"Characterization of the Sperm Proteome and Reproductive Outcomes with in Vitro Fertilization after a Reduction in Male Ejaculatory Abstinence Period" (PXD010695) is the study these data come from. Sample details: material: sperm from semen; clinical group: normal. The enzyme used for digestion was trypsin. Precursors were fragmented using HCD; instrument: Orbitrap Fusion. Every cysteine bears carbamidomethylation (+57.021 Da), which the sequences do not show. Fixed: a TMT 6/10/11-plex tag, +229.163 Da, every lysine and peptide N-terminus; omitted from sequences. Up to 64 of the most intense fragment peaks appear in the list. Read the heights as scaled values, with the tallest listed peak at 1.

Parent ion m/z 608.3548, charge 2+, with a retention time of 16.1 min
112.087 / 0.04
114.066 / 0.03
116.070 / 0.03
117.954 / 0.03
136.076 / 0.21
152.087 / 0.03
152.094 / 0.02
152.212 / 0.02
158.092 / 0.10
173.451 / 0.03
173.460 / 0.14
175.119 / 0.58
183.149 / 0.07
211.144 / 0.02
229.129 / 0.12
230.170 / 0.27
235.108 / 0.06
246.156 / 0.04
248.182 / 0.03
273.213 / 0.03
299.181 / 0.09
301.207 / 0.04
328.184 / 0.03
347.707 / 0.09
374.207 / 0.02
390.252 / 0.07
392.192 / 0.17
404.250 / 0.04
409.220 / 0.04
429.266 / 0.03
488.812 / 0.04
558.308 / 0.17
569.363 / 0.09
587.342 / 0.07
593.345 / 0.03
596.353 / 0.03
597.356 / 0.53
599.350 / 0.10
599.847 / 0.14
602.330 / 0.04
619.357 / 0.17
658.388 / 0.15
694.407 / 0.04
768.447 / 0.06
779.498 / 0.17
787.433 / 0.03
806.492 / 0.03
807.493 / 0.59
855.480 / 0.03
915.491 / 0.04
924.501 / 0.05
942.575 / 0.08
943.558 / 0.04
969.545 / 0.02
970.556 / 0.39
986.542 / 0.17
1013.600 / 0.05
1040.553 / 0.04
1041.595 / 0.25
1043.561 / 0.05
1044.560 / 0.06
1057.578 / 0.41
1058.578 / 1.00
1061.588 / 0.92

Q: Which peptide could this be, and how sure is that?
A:
  AQEPLSSVR | 0.90

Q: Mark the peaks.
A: 112.087 (imm. R-NH3), 158.092 (y1-NH3), 175.119 (y1), 230.170 (whole tag), 273.213 (a1), 301.207 (b1), 429.266 (b2), 558.308 (b3), 599.350 (parent-H2O²⁺), 599.847 (parent-H2O²⁺ iso1), 658.388 (y6), 768.447 (b5), 787.433 (y7), 855.480 (b6), 915.491 (y8), 924.501 (b7-H2O)

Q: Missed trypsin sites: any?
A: No, none.

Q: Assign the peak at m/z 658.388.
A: The peak at m/z 658.388 is y6: the last 6 residues (PLSSVR), charge 1+.

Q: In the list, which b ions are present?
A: b1, b2, b3, b5 and b6.